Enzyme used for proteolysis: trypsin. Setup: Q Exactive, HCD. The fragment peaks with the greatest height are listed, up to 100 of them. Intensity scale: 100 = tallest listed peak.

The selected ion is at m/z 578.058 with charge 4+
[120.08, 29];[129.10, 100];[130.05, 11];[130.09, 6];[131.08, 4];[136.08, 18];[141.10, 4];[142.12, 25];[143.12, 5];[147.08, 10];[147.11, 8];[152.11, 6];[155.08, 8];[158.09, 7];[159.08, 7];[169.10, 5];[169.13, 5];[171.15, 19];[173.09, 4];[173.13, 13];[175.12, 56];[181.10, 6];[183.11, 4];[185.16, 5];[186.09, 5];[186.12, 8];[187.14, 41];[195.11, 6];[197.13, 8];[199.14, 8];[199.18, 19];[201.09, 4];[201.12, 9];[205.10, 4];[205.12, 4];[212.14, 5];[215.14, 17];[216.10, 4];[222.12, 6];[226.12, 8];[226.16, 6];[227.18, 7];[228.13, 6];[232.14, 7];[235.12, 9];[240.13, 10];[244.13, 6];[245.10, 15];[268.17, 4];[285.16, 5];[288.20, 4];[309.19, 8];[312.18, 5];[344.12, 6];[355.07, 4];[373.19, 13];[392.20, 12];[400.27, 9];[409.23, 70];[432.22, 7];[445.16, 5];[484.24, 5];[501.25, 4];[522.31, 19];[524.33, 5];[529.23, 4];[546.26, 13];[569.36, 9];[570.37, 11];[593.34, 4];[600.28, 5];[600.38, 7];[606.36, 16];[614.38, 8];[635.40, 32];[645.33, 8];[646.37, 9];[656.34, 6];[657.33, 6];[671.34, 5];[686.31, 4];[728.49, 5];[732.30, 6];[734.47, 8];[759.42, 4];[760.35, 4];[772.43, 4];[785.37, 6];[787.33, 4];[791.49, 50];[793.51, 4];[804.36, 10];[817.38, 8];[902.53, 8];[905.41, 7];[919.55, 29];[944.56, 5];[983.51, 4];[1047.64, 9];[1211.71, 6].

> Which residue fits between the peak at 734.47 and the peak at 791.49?
Measured gap 57.02 versus residue mass 57.02: a match to glycine (G).

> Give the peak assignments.
y1 +R = 175.12, y2 +H = 312.18, y3 +P = 409.23, y3++ = 205.12, y4 +L = 522.31, y5 +L = 635.40, y6 +V = 734.47, y7 +G = 791.49, y8 +Q = 919.55, y9 +K = 1047.64, y9++ = 524.33, y11++ +PM[Oxidation] = 646.37, b2 +IT = 215.14, y1-NH3 = 158.09, y3-NH3 = 392.20, y8-NH3 = 902.53, b2-H2O = 197.13, a2 = 187.14, int TGG = 216.10, int QGV = 285.16, int GGND = 344.12, int PM[Oxidation]K = 373.19, int PM[Oxidation]KQ = 501.25, immonium F = 120.08

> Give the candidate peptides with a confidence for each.
ITGGNDKQGFPM[Oxidation]KQGVLLPHR
Certainty: 99%
Runners-up: none in contention

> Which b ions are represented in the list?
b2.

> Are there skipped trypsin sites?
2: after K7 and K13.